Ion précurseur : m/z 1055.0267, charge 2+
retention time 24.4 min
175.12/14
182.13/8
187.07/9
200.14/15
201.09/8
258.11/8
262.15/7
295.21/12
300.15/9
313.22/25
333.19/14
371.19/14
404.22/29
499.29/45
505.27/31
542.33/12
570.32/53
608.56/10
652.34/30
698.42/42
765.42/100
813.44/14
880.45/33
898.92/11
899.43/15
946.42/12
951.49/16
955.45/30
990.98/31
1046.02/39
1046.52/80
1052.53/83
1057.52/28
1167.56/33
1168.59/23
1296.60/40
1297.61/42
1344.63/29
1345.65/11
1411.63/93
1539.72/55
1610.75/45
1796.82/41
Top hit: KAIGEAKDEDTADIFTAASR, confident, 99%
PTMs: none
Mass error: +0.1 ppm
Explained intensity: 96%
Bonds covered: 18 of 19
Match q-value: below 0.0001
Annotated peaks:
m/z 175.12: y1
m/z 262.15: y2
m/z 333.19: y3
m/z 404.22: y4
m/z 505.27: y5
m/z 652.34: y6
m/z 765.42: y7
m/z 880.45: y8
m/z 951.49: y9
m/z 1052.53: y10
m/z 1167.56: y11
m/z 1296.60: y12
m/z 1411.63: y13
m/z 1539.72: y14
m/z 1610.75: y15
m/z 1796.82: y17
m/z 898.92: y17++
m/z 955.45: y18++
m/z 990.98: y19++
m/z 200.14: b2
m/z 313.22: b3
m/z 499.29: b5
m/z 570.32: b6
m/z 698.42: b7
m/z 813.44: b8
m/z 1057.52: b10
m/z 1344.63: b13
m/z 182.13: b2-H2O
m/z 295.21: b3-H2O
m/z 542.33: a6
m/z 1046.02: precursor-H2O++
m/z 1046.52: precursor-NH3++
m/z 187.07: int(GE)
m/z 201.09: int(EA)
m/z 258.11: int(GEA)
m/z 300.15: int(IGE)
m/z 371.19: int(AIGE)
m/z 899.43: y17++ isotope
m/z 1297.61: y12 isotope

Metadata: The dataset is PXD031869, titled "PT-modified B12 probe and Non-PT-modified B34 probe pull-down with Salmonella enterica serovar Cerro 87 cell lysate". The sample was sourced from Salmonella enterica subsp. enterica serovar Cerro. Recorded for this sample: strain: Cerro 87; material: cell lysate pull-down; medium: LB; treatment: PT-modified DNA probe B12 pull-down. Proteolytic enzyme: trypsin. The data come from Q Exactive.